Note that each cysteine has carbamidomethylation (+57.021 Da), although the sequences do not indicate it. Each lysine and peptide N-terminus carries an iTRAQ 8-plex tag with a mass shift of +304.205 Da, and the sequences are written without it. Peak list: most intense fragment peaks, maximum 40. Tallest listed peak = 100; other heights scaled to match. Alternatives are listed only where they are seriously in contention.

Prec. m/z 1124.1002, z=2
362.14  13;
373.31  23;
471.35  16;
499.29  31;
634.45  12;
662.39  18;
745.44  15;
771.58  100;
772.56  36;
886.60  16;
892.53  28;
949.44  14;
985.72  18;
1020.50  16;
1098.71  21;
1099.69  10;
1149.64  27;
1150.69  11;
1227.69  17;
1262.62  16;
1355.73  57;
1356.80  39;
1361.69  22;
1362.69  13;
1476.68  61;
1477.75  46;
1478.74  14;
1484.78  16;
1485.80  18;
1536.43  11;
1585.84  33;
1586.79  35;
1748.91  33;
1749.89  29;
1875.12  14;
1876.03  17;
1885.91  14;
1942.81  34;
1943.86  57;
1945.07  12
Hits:
#1 GHYTEGAELVDAVLDVVR (confidence 0.99)
Modified residues: only the fixed ones
Monoisotopic mass: 2246.1850 Da
Explained intensity: 88%
Bonds covered: 12 of 17
Marked peaks: y7 = 771.58, b11 = 1476.68, y13 = 1355.73, b11 13C = 1477.75, y13 13C = 1356.80, y7 13C = 772.56, y15 13C = 1586.79, y16 = 1748.91, y15 = 1585.84, b2 = 499.29, y16 13C = 1749.89, b5 = 892.53, b8 = 1149.64, y3 = 373.31, b10 = 1361.69, y10 = 1098.71, b3 = 662.39, y9 = 985.72, y14 13C = 1485.80, y11 = 1227.69, b15 13C = 1876.03, a2 or y4-NH3 = 471.35, y14 = 1484.78, b9 = 1262.62, y8 = 886.60, b7 = 1020.50, b4-H2O = 745.44, b6 = 949.44, b15 = 1875.12, y17 = 1885.91, b1 = 362.14, b10 13C = 1362.69, a3 = 634.45, b8 13C = 1150.69, y10 13C = 1099.69

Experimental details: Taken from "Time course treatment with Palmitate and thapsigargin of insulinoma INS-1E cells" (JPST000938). Sampled organism(s): Rattus rattus. The sample: material: INS-1E insulinoma cells; strain: INS-1E. Proteins were proteolysed with trypsin. Spectra were acquired by CID fragmentation; the instrument was LTQ Orbitrap Velos. Fragment masses are of low resolution, good to about 0.5 m/z.